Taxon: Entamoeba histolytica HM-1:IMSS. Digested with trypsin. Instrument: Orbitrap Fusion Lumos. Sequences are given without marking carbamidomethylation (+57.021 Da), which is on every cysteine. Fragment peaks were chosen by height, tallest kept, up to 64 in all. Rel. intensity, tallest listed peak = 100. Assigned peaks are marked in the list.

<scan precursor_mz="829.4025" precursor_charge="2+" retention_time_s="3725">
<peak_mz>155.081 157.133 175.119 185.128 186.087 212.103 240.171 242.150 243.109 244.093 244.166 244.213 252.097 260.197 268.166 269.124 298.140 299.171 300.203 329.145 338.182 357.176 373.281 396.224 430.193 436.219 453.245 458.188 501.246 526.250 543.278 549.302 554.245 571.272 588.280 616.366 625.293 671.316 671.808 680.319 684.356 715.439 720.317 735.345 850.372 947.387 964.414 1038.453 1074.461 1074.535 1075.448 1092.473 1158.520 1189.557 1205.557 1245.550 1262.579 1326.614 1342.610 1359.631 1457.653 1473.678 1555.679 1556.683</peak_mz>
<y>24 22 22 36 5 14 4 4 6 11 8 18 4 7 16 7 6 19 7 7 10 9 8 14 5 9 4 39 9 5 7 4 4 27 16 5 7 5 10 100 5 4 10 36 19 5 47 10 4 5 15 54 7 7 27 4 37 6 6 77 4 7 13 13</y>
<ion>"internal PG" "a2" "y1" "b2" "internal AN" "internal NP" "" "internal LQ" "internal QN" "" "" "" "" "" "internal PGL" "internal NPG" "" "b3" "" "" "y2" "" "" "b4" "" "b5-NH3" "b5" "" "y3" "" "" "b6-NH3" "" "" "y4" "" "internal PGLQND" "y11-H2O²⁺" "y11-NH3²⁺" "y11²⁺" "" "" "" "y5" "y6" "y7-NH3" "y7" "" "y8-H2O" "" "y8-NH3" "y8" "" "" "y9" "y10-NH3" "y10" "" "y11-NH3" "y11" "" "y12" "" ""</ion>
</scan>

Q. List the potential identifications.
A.
#1 LANPGLQNDFSYYR [near certain]

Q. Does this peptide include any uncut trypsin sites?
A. It has none.

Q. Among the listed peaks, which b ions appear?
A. b2, b3, b4 and b5.

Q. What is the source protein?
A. CYRIA/CYRIB Rac1 binding domain-containing protein (EHI_131000, C4LXG8), residues 135 to 148.